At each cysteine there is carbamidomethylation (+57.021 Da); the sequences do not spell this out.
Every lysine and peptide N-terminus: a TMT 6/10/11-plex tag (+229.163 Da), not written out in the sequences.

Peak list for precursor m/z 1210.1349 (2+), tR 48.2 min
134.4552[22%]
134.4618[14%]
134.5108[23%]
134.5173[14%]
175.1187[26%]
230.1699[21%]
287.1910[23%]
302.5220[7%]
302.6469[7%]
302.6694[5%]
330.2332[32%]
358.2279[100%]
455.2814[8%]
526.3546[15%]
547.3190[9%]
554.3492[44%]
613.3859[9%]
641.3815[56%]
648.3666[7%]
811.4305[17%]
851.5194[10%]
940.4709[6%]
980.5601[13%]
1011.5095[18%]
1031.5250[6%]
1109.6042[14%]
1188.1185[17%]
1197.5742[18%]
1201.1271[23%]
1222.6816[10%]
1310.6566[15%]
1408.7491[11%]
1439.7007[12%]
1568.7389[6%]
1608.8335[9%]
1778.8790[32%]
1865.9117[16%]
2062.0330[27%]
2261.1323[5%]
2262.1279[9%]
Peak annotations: 175.1187 = y1 +R, 547.3190 = y5, 648.3666 = y6 +T, 811.4305 = y7 +Y, 940.4709 = y8 +E, 1011.5095 = y9 +A, 1197.5742 = y11 +GE, 1310.6566 = y12 +L, 1439.7007 = y13 +E, 1568.7389 = y14 +E, 1778.8790 = y16 +PL, 1865.9117 = y17 +S, 2062.0330 = y19 +PV, 1031.5250 = y19++, 287.1910 = b1 +G, 358.2279 = b2 +A, 455.2814 = b3 +P, 554.3492 = b4 +V, 641.3815 = b5 +S, 851.5194 = b7 +PL, 980.5601 = b8 +E, 1109.6042 = b9 +E, 1222.6816 = b10 +L, 1408.7491 = b12 +GE, 1608.8335 = b14 +AE, 330.2332 = a2, 526.3546 = a4, 613.3859 = a5, 1201.1271 = p-H2O++, 230.1699 = intact tag
Sequences that fit:
  GAPVSPLEELGEAEYTGTTIR 99%
PTMs: only the fixed ones | Chemical formula: C103[13C]4H172N25[15N]O37 | Monoisotopic mass: 2418.2481 Da | Intensity explained: 83% | Bond coverage: 15 of 20 | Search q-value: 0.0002 | Protein: DNA gyrase subunit B (gyrB, A0A6P1ZNB8) | Location: 150-170 | Protein's organism: Oceanidesulfovibrio marinus | Measured neutral mass: 2418.255 Da

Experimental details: The sample was taken from Oceanidesulfovibrio marinus. Protein digestion was performed with trypsin. The instrument was Q Exactive Plus, and the fragmentation method was HCD.